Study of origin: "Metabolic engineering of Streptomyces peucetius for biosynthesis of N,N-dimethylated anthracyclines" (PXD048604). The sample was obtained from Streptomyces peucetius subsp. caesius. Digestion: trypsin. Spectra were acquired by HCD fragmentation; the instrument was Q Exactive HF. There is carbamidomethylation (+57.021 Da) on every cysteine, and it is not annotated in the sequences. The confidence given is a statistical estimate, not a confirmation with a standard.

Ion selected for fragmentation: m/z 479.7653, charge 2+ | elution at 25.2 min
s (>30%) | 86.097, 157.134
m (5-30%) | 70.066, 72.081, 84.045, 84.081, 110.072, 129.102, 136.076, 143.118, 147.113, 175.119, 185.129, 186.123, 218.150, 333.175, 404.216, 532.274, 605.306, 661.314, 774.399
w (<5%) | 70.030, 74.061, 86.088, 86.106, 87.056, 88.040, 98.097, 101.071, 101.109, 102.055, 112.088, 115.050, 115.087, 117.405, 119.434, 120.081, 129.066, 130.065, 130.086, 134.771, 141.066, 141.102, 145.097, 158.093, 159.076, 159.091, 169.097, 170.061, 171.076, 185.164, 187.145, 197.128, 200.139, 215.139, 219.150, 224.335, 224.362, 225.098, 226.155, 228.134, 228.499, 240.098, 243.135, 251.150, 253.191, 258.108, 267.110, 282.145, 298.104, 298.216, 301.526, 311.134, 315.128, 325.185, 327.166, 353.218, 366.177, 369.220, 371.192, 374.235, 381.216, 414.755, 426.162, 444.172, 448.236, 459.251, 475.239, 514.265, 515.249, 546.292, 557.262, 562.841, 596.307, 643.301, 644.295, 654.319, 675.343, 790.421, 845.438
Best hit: LAIEQAN[Deamidated]AK, very strong
Modified residues: deamidation on N7
Theoretical neutral mass: 957.5131 Da
Precursor mass error: +3.1 ppm
Bond coverage: 8 of 8
Observed mass: 957.516 Da
Peak labels: imm. L/I 86.097, a(2) 157.134, b(2) 185.129, y(1)-H2O 129.102, y(6) 661.314, imm. K-NH3 84.081, y(2) 218.150, y(7) 774.399, y(5) 532.274, y(1) 147.113, y(4) 404.216, imm. E-H2O 84.045, y(3) 333.175, int. IE-CO 215.139, imm. E 102.055, int. IE 243.135, imm. Q 101.071, y(6)-H2O 643.301, y(5)-NH3 515.249, y(8) 845.438, y(1)-NH3 130.086, int. EQ 258.108, int. EQ-H2O 240.098, y(2)-H2O 200.139, int. QAN[Deamidated] 315.128, int. IEQ 371.192, int. EQAN[Deamidated] 444.172, y(6)-NH3 644.295, imm. K 101.109, b(3) 298.216